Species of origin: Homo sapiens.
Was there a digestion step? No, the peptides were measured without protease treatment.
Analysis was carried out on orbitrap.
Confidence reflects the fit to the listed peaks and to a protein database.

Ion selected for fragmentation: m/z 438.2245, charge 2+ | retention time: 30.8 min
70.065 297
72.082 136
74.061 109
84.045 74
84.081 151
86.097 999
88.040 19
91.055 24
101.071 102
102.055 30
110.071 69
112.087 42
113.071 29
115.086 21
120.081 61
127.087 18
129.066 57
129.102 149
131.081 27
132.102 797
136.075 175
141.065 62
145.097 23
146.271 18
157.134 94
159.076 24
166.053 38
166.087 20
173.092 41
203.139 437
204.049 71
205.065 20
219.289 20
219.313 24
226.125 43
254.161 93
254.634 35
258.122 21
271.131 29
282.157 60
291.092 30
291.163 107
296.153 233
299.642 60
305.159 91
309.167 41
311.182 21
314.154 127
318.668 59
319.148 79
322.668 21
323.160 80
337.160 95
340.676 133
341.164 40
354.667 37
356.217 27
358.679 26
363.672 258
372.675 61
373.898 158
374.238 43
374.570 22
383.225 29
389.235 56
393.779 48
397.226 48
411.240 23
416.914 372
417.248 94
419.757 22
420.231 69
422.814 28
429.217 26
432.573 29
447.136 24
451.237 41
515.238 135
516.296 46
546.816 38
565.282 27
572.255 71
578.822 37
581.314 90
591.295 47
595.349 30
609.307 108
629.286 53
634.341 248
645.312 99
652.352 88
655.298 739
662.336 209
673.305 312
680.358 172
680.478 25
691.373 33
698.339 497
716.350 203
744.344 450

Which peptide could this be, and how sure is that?
GPRGM[Oxidation]GTAL (prob. 95%)

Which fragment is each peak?
immonium P: 70.065
immonium T: 74.061
immonium L/I: 86.097
immonium R-NH3: 112.087
a2: 127.087
int(GT-CO): 131.081
y1: 132.102
int(GT-H2O): 141.065
int(TA-CO): 145.097
int(GT): 159.076
int(TA): 173.092
y2: 203.139
int(GM[Oxidation]): 205.065
int(PR): 254.161
b5²⁺: 258.122
b3: 311.182
b7²⁺: 337.160
b8-H2O²⁺: 363.672
b8²⁺: 372.675
precursor-H2O²⁺: 429.217
b5-CH4SO: 451.237
b5: 515.238
b6: 572.255
b7-CH4SO: 609.307
a7: 645.312
b7-H2O: 655.298
b7: 673.305
a8: 716.350
b8: 744.344